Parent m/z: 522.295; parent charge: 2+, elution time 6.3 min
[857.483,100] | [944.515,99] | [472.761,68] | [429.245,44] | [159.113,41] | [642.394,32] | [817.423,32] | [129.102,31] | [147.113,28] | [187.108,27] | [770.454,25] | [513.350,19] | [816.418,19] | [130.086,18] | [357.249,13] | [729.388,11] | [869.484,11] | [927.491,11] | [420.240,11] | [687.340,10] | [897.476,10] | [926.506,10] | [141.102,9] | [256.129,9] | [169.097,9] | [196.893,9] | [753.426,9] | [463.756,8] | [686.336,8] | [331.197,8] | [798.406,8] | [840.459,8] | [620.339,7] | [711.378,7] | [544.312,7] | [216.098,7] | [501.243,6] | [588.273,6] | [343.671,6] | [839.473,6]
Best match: VSSQERPLK - 0.99
Monoisotopic mass: 1042.5771 Da
Species: Homo sapiens
Order taken from the database: P7-L8
What each peak is: y(1)-H2O 129.10 | y(1)-NH3 130.09 | y(1) 147.11 | a(2) 159.11 | b(2)-H2O 169.10 | b(2) 187.11 | SQ internal 216.10 | b(3)-H2O 256.13 | y(3) 357.25 | y(7)-H2O^2 420.24 | y(7)^2 429.25 | y(8)-H2O^2 463.76 | y(8)^2 472.76 | SQER internal 501.24 | y(4) 513.35 | y(5) 642.39 | b(6) 687.34 | y(6)-NH3 753.43 | y(6) 770.45 | y(7)-H2O 839.47 | y(7)-NH3 840.46 | y(7) 857.48 | a(8) 869.48 | b(8) 897.48 | y(8)-H2O 926.51 | y(8)-NH3 927.49 | y(8) 944.52

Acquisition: This sample is of Homo sapiens origin. Sample details: strain: HEK293; material: cells; extract: total proteome; method: SILAC labelling; fraction: 03. Digested with trypsin. Dissociation method: HCD.